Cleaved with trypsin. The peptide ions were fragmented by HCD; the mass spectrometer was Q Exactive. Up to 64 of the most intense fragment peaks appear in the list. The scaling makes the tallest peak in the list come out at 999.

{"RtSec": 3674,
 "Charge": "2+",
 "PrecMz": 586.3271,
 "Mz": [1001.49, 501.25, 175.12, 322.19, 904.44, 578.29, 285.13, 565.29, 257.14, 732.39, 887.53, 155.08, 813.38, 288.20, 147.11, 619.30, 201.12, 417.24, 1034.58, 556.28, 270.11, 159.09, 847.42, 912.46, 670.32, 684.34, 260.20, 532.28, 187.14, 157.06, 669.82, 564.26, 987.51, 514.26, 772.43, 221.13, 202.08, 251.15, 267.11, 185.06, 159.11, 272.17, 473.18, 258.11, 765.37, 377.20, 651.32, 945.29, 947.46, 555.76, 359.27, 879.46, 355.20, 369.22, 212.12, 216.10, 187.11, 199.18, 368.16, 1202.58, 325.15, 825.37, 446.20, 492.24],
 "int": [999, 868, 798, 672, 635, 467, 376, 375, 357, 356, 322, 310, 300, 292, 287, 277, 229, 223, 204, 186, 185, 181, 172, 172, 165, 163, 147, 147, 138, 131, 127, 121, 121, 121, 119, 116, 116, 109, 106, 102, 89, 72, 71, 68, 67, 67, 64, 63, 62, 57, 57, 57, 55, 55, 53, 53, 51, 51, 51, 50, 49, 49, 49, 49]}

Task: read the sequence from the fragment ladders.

The precursor ion at m/z 586.3271 carries charge 2+, so its neutral mass is 1170.640 Da.

y series, C-terminal end first, starting from the mass of water plus a proton (19.018):
y1 147.11: +128.09 = K
y2 260.20: +113.09 = L/I
y3 359.27: +99.07 = V
y? 887.53: +528.26 = a gap that this step does not resolve
y? 1034.58: +147.05 = F
MH+ - last y ion: 137.07 = H

The b series is read from the N-terminus and starts from a proton (1.007):
b2 285.13: +284.12 = tentatively F + H, order unknown
b? 556.28: +271.15 = a gap that this step does not resolve
b? 684.34: +128.06 = Q
b? 813.38: +129.04 = E
b? 912.46: +99.08 = V
What is left from the last b ion to MH+ less water: 241.18 = tentatively K + L/I, order unknown

Putting the steps together: HF(271.15 Da)QEVLK. This is not a full sequence. L stands for leucine or isoleucine, which have the same mass.

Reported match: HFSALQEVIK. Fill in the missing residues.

271.15 Da is SAL, whose residues add up to 271.153.
Total: 1170.640 Da calculated, 1170.640 Da from the precursor.

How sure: firm, 99%
Annotated peaks: 147.11: y1, 257.14: a2, 260.20: y2, 285.13: b2, 359.27: y3, 556.28: b5, 684.34: b6, 813.38: b7, 887.53: y8, 912.46: b8, 1034.58: y9